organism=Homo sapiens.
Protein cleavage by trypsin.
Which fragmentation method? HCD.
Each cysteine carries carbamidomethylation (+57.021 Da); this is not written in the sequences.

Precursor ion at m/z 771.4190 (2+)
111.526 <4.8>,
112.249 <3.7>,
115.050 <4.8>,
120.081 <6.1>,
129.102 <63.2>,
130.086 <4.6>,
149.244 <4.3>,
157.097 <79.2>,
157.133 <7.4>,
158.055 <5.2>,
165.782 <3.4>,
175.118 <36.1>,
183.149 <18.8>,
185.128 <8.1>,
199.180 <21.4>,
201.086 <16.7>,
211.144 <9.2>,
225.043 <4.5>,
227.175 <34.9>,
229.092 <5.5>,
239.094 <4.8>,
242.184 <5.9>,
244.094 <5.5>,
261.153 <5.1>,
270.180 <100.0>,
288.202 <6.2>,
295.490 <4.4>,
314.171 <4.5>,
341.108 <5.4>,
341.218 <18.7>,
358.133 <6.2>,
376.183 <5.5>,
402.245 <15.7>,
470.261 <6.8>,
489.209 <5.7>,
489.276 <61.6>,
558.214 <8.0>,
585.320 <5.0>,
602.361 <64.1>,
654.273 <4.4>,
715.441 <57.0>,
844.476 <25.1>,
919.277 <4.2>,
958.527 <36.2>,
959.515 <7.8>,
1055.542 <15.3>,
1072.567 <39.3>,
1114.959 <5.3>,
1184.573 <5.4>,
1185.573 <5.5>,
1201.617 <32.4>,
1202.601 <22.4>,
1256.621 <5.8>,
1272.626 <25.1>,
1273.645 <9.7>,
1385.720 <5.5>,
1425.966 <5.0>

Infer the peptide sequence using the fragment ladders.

The precursor at m/z 771.4190 with charge 2+ has a neutral mass of 1540.823 Da.

y series from the C-terminal end, starting value H2O + H+ (19.018):
y1 175.118: +156.100 = R
y2 288.202: +113.084 = L/I
y3 402.245: +114.043 = N
y4 489.276: +87.031 = S
y5 602.361: +113.085 = L/I
y6 715.441: +113.080 = L/I
y7 844.476: +129.035 = E
y8 958.527: +114.051 = N
y9 1072.567: +114.040 = N
y10 1201.617: +129.050 = E
y12 1385.720: +184.103 = maybe A + L/I, or P + S; order not shown
How far from the last y ion to MH+? 156.11 = possibly R

b-ion ladder, read starting at the N-terminus, from a single proton (1.007):
b? 157.097: +156.090 = maybe R, or G + V; order not shown
b? 270.180: +113.083 = L/I
b? 341.218: +71.038 = A
b? 470.261: +129.043 = E

From these steps alone: [156.090]LAENNELLSNLR. Any L could be I.

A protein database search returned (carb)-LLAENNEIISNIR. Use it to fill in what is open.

156.090 Da is (carb)-L, whose residues add up to 156.090.
Its calculated mass is 1540.821 Da, and the precursor gives 1540.823.

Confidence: 99%
Fragment annotation: y_1 at 175.118, y_2 at 288.202, y_3 at 402.245, y_4 at 489.276, y_5 at 602.361, y_6 at 715.441, y_7 at 844.476, y_8 at 958.527, y_9 at 1072.567, y_10 at 1201.617, y_12 at 1385.720, b_1 at 157.097, b_2 at 270.180, b_3 at 341.218, b_4 at 470.261, y_9-17 at 1055.542, y_10-17 at 1184.573, a_1 at 129.102, a_2 at 242.184, int LA-28 at 157.133, int LA at 185.128, int II-28 at 199.180, int AE at 201.086, int II at 227.175, int NN at 229.092, int EN at 244.094, int LAE at 314.171, int ENN at 358.133, y_10-17 isotope at 1185.573